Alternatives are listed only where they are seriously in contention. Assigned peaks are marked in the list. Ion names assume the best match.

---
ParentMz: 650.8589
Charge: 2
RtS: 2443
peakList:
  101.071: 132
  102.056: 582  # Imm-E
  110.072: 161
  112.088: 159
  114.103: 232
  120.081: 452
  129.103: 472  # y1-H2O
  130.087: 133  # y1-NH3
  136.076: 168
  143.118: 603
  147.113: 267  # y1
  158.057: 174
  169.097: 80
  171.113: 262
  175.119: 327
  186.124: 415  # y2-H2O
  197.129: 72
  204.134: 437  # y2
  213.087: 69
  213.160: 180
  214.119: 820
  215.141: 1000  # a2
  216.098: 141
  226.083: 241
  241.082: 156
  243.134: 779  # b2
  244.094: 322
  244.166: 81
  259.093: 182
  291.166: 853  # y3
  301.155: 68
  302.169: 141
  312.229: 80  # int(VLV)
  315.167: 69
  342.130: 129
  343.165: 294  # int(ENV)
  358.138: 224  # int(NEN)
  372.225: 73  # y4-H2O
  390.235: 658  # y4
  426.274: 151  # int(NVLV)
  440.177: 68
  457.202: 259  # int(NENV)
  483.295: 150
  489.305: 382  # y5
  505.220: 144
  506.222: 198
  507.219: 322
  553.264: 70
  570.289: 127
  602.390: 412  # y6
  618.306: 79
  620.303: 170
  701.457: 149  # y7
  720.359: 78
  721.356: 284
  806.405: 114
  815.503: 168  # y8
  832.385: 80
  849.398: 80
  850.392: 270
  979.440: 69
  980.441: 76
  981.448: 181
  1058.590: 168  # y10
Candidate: IENENVLVVSGK, high, 99%
Modifications: none | Formula: C56H97N15O20 | Cleavages seen: 9 of 11 | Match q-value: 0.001 | Protein match: 17.7 kDa class II heat shock protein (HSP17.7, O81822) | Protein positions: 75-86 | Residues the ladder does not order: I1-E2, N3-E4

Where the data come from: The sample was prepared from Arabidopsis thaliana. Sample conditions: strain: Col-0; genotype: wild type; extract: heat-stable protein fraction. Cleavage enzyme: trypsin. Setup: Q Exactive HF, HCD.